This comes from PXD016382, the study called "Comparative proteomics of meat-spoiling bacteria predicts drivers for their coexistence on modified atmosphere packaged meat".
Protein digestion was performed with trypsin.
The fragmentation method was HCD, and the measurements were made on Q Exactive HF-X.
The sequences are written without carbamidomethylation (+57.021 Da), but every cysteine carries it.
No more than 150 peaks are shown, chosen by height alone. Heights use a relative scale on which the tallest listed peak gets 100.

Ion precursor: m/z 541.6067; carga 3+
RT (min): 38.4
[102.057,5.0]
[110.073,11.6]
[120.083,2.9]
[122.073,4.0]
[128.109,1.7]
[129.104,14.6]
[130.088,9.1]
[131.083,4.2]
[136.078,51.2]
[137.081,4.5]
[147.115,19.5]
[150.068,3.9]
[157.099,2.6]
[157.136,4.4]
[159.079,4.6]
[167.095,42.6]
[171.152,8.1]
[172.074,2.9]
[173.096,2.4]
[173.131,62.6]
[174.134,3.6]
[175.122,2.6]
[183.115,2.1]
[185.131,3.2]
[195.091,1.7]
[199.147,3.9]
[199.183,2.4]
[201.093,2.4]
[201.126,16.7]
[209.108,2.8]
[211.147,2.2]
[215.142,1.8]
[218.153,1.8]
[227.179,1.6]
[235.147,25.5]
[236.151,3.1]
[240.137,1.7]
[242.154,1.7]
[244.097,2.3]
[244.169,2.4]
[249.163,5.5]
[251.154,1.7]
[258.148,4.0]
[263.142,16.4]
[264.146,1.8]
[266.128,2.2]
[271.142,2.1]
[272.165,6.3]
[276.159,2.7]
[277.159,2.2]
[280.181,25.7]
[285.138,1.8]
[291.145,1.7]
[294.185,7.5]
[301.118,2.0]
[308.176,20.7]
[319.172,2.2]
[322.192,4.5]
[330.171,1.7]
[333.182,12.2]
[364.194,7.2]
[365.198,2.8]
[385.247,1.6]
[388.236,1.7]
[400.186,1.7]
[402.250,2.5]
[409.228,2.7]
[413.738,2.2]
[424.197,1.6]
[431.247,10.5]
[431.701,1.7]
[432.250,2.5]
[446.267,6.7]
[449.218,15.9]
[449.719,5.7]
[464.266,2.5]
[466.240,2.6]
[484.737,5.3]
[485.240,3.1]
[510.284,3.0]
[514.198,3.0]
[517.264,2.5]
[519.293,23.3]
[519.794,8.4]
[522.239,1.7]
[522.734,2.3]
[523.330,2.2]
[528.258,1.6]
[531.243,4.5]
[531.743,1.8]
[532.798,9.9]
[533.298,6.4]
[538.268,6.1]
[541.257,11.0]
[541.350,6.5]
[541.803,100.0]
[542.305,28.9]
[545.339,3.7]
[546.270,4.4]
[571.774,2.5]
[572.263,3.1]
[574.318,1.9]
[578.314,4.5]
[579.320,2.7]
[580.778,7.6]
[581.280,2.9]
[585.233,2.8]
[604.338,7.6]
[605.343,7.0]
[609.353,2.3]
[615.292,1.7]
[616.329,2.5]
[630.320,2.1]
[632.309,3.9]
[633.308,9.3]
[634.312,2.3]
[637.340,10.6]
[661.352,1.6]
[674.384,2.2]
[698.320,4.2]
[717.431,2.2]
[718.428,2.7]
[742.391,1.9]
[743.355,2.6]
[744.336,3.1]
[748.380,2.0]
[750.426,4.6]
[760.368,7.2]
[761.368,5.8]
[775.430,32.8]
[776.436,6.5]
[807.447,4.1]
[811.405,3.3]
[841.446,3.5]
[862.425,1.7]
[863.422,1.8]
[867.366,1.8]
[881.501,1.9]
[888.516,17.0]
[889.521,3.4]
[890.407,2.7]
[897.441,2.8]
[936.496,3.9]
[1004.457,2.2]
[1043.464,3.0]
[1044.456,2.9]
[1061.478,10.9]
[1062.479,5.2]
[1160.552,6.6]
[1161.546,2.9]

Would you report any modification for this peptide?
Yes, report deamidation on N11.

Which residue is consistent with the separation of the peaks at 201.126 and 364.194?
A gap of 163.068 fits tyrosine (Y), residue mass 163.063.

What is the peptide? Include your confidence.
SLYVVGNEQSN[Deamidated]HFK
Conf.: 99%
Other contenders: nothing close

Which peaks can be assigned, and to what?
imm(E): 102.057
imm(H): 110.073
imm(F): 120.083
y1-H2O: 129.104
y1-NH3: 130.088
imm(Y): 136.078
imm(Y) isotope: 137.081
y1: 147.115
a2: 173.131
a2 isotope: 174.134
b2-H2O: 183.115
b2: 201.126
internal VGN: 271.142
y2-NH3: 277.159
y2: 294.185
internal GNE: 301.118
b3: 364.194
b3 isotope: 365.198
internal VGNE: 400.186
y3: 431.247
y3 isotope: 432.250
y9-H2O 2+: 522.239
y9-NH3 2+: 522.734
y9 2+: 531.243
y9 2+ isotope: 531.743
y4: 546.270
y10-H2O 2+: 571.774
y10-NH3 2+: 572.263
y10 2+: 580.778
y10 2+ isotope: 581.280
y5-H2O: 615.292
y5: 633.308
y5 isotope: 634.312
y6-H2O: 743.355
y6-NH3: 744.336
y7: 890.407
y8: 1004.457
y9-H2O: 1043.464
y9: 1061.478
y9 isotope: 1062.479
y10: 1160.552
y10 isotope: 1161.546

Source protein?
Arginine--tRNA ligase (argS, A0AAW8RDA5, Carnobacterium divergens), residues 327 to 340 (other genes whose proteins hold it: 1).

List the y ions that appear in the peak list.
y1, y2, y3, y4, y5, y7, y8, y9 and y10.

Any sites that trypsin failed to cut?
No missed cleavages.

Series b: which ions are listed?
b2 and b3.